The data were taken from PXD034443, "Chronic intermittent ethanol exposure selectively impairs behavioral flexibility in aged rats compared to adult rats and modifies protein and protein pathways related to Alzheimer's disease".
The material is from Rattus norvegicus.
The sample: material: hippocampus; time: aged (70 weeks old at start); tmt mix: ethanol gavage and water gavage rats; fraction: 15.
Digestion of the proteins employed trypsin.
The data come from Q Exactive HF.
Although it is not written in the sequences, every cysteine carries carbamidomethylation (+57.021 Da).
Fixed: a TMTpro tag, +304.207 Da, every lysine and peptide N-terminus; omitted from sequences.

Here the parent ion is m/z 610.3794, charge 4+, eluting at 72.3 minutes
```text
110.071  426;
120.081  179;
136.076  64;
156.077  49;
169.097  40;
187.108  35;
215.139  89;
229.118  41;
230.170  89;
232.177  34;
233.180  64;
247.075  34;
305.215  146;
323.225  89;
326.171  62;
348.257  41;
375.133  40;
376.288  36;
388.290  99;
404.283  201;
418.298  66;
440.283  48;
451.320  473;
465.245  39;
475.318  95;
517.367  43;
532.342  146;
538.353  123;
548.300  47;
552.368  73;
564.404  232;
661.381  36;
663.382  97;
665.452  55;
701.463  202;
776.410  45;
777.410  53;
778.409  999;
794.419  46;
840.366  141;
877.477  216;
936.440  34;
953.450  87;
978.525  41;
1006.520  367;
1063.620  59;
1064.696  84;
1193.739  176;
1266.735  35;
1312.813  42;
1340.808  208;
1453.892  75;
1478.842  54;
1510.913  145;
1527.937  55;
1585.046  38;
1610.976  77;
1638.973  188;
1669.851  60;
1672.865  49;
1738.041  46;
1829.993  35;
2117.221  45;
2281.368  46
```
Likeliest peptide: VLKDEFLGQVHLK
Posterior probability: 99%
Alternatives: none
Molecular formula: C95[13C]21H191N21[15N]6O28
Theoretical neutral mass: 2437.4879 Da
Mass error: +0.3 ppm
Intensity explained: 41%
Bond coverage: 11 of 12
Protein match: Calpain-5 (Capn5, Q8R4C0)
Position in protein: 586-598
Protein's organism: Rattus norvegicus
Order not fixed by the main ion series: K3-D4
Labelled peaks:
110.071 imm H
120.081 imm F
305.215 tag ion
376.288 a1
404.283 b1
451.320 y1
517.367 b2
564.404 y2
701.463 y3
1064.696 b4
1193.739 b5
1312.813 a6
1340.808 b6
1453.892 b7
1510.913 b8
1610.976 a9
1638.973 b9
1738.041 b10